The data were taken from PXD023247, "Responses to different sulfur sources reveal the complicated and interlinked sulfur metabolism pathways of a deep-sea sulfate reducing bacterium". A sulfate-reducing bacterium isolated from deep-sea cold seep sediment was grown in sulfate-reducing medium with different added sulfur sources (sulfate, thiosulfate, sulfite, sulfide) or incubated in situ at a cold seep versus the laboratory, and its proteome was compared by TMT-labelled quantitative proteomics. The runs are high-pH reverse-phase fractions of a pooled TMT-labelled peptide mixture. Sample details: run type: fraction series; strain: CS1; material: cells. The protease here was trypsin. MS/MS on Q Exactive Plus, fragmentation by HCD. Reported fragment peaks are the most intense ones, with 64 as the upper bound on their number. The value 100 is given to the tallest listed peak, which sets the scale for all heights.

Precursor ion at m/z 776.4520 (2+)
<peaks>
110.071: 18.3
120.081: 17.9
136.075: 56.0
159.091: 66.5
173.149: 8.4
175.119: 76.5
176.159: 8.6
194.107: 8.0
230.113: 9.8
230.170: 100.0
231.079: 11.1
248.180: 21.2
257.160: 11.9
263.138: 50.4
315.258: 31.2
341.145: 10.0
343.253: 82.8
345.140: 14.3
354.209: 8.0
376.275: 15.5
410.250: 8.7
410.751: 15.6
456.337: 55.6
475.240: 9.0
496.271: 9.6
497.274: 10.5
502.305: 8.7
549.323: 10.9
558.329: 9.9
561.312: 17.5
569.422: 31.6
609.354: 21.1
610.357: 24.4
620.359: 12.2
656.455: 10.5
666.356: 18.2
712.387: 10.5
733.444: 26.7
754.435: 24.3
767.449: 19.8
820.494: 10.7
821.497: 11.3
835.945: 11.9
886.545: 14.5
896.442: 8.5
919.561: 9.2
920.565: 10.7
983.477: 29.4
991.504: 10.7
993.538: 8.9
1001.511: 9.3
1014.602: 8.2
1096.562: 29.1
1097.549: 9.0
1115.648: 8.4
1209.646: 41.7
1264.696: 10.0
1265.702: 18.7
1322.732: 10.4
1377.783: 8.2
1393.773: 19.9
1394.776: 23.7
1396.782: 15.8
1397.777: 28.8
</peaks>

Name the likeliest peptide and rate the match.
[+229.1629]-LLLSTEQTYVR
Chance of being right: 0.99

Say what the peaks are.
175.119 = y1, 666.356 = y5, 896.442 = y7, 983.477 = y8, 1096.562 = y9, 1209.646 = y10, 343.253 = b1, 456.337 = b2, 569.422 = b3, 656.455 = b4, 886.545 = b6, 1014.602 = b7, 1115.648 = b8, 1377.783 = b10, 257.160 = y2-NH3, 315.258 = a1, 767.449 = p-H2O++, 230.113 = int QT, 263.138 = int YV, 136.075 = imm(Y), 230.170 = tag ion